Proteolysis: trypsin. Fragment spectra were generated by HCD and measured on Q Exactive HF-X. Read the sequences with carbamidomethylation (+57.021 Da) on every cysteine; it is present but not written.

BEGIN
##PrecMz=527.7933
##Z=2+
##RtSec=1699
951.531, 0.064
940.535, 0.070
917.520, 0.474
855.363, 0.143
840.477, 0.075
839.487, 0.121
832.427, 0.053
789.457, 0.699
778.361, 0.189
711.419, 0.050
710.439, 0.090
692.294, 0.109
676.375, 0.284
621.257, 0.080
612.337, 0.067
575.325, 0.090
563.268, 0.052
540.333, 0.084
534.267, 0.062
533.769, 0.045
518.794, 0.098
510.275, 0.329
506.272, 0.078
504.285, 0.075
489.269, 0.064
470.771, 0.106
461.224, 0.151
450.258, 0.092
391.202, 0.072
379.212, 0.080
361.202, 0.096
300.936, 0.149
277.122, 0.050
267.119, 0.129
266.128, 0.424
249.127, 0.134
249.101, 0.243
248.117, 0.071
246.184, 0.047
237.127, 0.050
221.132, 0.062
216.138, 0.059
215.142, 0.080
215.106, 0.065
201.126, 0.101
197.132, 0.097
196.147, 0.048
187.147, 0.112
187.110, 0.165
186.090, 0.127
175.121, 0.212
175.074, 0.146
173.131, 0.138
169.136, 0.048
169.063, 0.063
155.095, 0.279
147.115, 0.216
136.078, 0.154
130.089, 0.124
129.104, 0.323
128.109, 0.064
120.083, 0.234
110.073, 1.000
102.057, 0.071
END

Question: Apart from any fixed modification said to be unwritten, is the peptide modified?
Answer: No.

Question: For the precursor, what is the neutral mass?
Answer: 1053.572 Da, obtained as 2 × (m/z − 1.00728).

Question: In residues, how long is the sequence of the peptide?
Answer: Peptide length = 9 residues.

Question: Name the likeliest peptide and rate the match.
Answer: HQLTAISER
Conf.: very high

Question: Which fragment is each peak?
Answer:
immonium E	102.057
immonium H	110.073
int. IS-CO	173.131
y1	175.121
int. LT-CO	187.147
int. LT-H2O	197.132
int. IS	201.126
int. LT	215.142
b2-H2O	248.117
b2-NH3	249.101
b2	266.128
b3-H2O	361.202
b3	379.212
y3	391.202
y8-H2O++	450.258
y4	504.285
y5	575.325
y6	676.375
y7	789.457
y8	917.520

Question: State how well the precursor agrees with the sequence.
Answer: The error is +14.5 ppm relative to the theoretical m/z of 527.7856.

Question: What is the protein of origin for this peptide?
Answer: Iron-containing alcohol dehydrogenase (MX635_11905, A0AAW8RG74, Carnobacterium divergens), residues 369 to 377 (other genes whose proteins hold it: 1).

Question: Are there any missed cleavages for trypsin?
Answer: Missed sites: 0.